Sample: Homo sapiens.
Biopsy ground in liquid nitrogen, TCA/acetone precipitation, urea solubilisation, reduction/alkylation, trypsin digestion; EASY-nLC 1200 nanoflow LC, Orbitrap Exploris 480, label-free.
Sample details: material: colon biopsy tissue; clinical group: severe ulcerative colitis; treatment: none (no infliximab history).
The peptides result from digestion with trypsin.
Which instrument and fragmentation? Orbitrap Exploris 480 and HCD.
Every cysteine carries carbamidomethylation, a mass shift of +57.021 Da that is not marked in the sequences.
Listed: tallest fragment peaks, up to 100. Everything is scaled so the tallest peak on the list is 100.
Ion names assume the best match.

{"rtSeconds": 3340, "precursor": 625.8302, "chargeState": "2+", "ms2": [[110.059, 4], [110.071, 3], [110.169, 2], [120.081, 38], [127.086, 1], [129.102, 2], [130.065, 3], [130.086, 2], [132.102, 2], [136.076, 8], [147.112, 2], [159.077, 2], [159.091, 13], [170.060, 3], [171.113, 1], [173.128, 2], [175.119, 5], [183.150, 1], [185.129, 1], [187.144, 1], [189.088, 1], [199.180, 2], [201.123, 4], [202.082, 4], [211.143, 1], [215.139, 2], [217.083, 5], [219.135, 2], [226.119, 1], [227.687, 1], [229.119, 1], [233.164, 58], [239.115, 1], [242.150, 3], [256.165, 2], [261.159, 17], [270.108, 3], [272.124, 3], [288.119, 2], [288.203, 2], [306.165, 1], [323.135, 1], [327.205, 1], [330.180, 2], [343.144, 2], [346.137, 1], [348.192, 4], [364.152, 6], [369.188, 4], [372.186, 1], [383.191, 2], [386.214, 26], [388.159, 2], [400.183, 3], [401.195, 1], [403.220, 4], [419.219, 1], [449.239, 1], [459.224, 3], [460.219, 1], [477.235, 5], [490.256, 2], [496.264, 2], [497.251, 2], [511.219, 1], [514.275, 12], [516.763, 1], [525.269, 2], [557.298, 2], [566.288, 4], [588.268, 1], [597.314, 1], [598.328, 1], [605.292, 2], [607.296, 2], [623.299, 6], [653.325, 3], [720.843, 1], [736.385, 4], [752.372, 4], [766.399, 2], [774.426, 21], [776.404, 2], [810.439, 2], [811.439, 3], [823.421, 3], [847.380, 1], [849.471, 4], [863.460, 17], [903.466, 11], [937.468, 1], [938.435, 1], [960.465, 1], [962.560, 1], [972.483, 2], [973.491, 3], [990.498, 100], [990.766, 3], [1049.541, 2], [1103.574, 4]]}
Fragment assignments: 175.119 y_1, 386.214 y_3, 514.275 y_4, 774.426 y_6, 903.466 y_7, 990.498 y_8, 1103.574 y_9, 261.159 b_2, 348.192 b_3, 477.235 b_4, 369.188 y_3-NH3, 496.264 y_4-H2O, 497.251 y_4-NH3, 972.483 y_8-H2O, 330.180 b_3-H2O, 459.224 b_4-H2O, 233.164 a_2, 449.239 a_4, 173.128 internal IS-CO, 189.088 internal SE-CO, 201.123 internal IS, 217.083 internal SE, 226.119 internal QP, 242.150 internal LQ, 346.137 internal SEF-H2O, 364.152 internal SEF, 120.081 imm F
Putative peptide: FISEFLQPNR [confident]
Chemical formula: C58H87N15O16
Error: +0.3 ppm
Share of listed intensity explained: 65%
Bonds covered: 7 of 9
Source protein: 2'-5'-oligoadenylate synthase 3 (OAS3, Q9Y6K5)
Residues: 758-767
Organism: Homo sapiens
Measured neutral mass: 1249.646 Da
Order not shown by the fragments: F5-L6, P8-N9